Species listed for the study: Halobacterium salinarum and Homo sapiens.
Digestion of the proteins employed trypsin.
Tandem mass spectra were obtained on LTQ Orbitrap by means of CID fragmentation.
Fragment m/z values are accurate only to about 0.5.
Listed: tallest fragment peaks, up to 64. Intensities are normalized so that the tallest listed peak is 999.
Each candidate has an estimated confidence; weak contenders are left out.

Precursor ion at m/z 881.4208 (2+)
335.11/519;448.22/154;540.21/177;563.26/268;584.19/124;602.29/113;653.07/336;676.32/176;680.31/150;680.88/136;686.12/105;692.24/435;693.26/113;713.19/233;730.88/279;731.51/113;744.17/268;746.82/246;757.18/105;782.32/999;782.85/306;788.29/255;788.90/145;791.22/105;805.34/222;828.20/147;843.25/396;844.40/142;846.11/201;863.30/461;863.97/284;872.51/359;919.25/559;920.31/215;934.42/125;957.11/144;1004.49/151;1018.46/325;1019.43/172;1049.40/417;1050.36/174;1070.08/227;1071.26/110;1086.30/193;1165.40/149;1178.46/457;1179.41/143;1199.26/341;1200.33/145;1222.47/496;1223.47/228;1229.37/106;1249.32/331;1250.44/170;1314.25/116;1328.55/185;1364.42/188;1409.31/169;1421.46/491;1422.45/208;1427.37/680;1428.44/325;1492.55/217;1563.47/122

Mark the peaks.
b5 540.21, y5 563.26, y6 676.32, y13 2+ 680.31, y14 2+ 730.88, b7 744.17, y15 2+ 788.29, y7 791.22, b8 843.25, b8 iso1 844.40, y16 2+ 846.11, prec-H2O 2+ 872.51, y9 919.25, y9 iso1 920.31, y10 1018.46, y10 iso1 1019.43, b11 1086.30, y11 1165.40, b12 1199.26, b12 iso1 1200.33, y12 1222.47, y12 iso1 1223.47, b13 1328.55

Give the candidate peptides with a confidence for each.
ADDTHGFVGADIESLSK
Estimated probability: 99%

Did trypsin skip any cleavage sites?
No missed cleavages.

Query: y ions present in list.
y5, y6, y7, y9, y10, y11, y12, y13, y14, y15 and y16.

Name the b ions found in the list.
b5, b7, b8, b11, b12 and b13.